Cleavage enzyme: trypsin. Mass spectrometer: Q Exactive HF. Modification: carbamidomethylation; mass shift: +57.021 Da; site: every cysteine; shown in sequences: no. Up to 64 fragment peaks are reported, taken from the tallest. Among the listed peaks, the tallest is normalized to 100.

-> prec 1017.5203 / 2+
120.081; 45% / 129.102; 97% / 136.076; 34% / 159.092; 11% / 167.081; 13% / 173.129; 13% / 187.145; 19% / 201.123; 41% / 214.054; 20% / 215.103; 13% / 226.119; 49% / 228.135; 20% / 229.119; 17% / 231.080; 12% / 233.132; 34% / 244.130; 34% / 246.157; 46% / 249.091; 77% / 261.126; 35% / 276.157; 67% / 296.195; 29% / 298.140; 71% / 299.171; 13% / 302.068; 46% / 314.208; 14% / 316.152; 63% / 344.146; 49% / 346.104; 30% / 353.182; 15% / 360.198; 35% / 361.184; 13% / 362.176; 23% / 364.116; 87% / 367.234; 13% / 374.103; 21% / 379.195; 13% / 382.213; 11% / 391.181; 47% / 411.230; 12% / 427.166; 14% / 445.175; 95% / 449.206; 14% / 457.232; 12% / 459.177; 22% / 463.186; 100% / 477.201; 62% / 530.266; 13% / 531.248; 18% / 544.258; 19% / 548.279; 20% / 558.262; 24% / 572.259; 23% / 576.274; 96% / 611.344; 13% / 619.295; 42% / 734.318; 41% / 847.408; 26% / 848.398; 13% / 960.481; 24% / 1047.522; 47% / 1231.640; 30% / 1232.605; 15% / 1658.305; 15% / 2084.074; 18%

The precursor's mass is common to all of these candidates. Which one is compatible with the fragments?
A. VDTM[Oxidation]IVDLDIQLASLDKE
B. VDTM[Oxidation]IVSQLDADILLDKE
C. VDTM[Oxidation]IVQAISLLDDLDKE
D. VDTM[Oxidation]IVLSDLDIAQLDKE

Answer: C, VDTM[Oxidation]IVQAISLLDDLDKE.

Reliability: 0.99
Identified fragments:
  215.103 b2
  276.157 y2
  296.195 int ISL-H2O
  298.140 b3-H2O
  299.171 int VQA
  314.208 int ISL
  316.152 b3
  344.146 int LDD
  360.198 int M[Oxidation]IV
  362.176 int TM[Oxidation]I
  364.116 int DTM[Oxidation]
  391.181 y3
  445.175 b4-H2O
  457.232 int LLDD
  463.186 b4
  477.201 int DTM[Oxidation]I
  548.279 a5
  558.262 b5-H2O
  576.274 b5
  611.344 b6-CH4SO
  619.295 y5
  734.318 y6
  847.408 y7
  960.481 y8
  1047.522 y9
  1231.640 y11